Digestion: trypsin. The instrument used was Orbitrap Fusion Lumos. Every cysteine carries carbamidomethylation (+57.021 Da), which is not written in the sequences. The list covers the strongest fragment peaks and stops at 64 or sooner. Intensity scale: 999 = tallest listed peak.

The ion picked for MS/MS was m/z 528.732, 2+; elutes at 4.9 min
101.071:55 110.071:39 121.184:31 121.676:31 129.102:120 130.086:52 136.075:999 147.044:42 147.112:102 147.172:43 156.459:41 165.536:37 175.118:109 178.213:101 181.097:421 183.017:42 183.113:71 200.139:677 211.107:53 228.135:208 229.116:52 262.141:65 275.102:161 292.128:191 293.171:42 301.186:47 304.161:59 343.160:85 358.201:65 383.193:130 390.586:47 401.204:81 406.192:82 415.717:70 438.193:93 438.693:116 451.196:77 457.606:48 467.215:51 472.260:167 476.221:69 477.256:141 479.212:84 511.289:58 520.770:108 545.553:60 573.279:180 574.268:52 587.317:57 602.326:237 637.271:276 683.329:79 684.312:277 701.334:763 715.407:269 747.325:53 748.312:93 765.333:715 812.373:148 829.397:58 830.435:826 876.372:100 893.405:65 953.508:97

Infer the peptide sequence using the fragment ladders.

The uncharged mass of the precursor at m/z 528.732 (2+) is 1055.449 Da.

The y series is read from the C-terminus and starts from water plus a proton (19.018):
y1 175.118: +156.100 = R
y2 304.161: +129.043 = E
y3 451.196: +147.035 = M(+15.99)
y4 637.271: +186.075 = W
y5 765.333: +128.062 = Q
What is left from the last y ion to MH+: 291.12 = tentatively Q + Y, order unknown

Together the steps give [291.12 Da]QWM(ox)ER, with each open stretch written as its mass.

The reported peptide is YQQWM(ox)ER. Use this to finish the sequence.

The gap of 291.12 is YQ, calculated 291.122.
Peptide mass: 1055.449 Da (calculated).

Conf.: 99%
Assignments: 136.075 = Imm-Y, 701.334 = y5-CH4SO+, 765.333 = y5+, 637.271 = y4+, 292.128 = b2+, 573.279 = y4-CH4SO+, 275.102 = b2-NH3+, 175.118 = y1+, 876.372 = y6-NH3+, 748.312 = y5-NH3+, 438.193 = y6-H2O++, 451.196 = y3+, 304.161 = y2+, 829.397 = y6-CH4SO+, 101.071 = Imm-Q, 747.325 = y5-H2O+